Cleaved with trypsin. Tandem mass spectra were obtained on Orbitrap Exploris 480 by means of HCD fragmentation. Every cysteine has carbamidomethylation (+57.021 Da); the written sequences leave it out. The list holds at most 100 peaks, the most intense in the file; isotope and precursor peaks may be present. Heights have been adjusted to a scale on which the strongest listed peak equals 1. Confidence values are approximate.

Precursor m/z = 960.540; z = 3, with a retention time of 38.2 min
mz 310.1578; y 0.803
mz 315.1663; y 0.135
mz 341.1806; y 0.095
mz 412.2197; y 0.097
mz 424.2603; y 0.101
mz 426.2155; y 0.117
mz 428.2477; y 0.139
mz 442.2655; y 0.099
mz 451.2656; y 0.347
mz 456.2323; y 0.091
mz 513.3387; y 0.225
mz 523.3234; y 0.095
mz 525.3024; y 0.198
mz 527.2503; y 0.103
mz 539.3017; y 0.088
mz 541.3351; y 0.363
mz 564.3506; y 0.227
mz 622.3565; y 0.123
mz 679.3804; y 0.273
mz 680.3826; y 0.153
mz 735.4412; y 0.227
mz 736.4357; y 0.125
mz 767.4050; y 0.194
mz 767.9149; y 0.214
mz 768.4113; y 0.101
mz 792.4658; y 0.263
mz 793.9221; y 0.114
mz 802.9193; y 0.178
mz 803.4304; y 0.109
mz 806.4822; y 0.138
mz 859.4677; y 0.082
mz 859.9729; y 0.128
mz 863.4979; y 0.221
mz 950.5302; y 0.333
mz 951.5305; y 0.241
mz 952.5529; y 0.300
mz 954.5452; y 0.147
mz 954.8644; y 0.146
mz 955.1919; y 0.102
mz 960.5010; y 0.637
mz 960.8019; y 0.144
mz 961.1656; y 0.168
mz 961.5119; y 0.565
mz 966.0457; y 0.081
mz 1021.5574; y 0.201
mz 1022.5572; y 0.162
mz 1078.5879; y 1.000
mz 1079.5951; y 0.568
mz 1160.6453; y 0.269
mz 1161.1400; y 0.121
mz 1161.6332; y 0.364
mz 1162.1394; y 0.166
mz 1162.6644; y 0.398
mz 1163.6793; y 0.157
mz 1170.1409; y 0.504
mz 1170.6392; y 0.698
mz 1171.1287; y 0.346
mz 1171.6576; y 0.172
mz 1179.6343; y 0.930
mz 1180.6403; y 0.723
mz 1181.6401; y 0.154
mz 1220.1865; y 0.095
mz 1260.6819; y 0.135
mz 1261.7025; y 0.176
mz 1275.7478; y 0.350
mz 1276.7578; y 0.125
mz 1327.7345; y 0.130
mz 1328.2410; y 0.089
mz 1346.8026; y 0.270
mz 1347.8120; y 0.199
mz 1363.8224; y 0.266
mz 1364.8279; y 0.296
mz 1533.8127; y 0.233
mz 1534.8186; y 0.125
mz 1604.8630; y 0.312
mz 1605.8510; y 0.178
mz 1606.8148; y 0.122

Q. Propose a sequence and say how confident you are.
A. LLSQVPDKAPIIAK(+226.08)TGASALDIYLR [fairly high]

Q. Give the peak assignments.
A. 451.2656: y(3), 564.3506: y(4), 679.3804: y(5), 792.4658: y(6), 863.4979: y(7), 950.5302: y(8), 1021.5574: y(9), 1078.5879: y(10), 1179.6343: y(11), 1533.8127: y(12), 767.4050: y(12)++, 1604.8630: y(13), 802.9193: y(13)++, 859.4677: y(14)++, 1170.1409: y(20)++, 442.2655: b(4), 541.3351: b(5), 952.5529: b(9), 525.3024: b(10)++, 1346.8026: b(13), 1161.6332: y(11)-H2O, 793.9221: y(13)-H2O++, 424.2603: b(4)-H2O, 523.3234: b(5)-H2O, 513.3387: a(5), 954.5452: precursor-H2O+++, 954.8644: precursor-NH3+++, 315.1663: internal SQV, 341.1806: internal PDK, 412.2197: internal SQVP, 426.2155: internal AK(+226.08), 428.2477: internal LSQV, 539.3017: internal IAK(+226.08), 622.3565: internal PDKAPI, 680.3826: y(5) 13C, 859.9729: y(14)++ 13C, 951.5305: y(8) 13C, 955.1919: precursor-NH3+++ 13C, 1022.5572: y(9) 13C, 1079.5951: y(10) 13C, 1170.6392: y(20)++ 13C, 1180.6403: y(11) 13C, 1181.6401: y(11) 13C2, 1347.8120: b(13) 13C, 1534.8186: y(12) 13C

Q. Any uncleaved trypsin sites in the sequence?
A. Total missed: 1 (after K8).

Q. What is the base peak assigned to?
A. The identity of the m/z 1078.5879 peak is y(10): the last 10 residues (GASALDIYLR), charge 1+.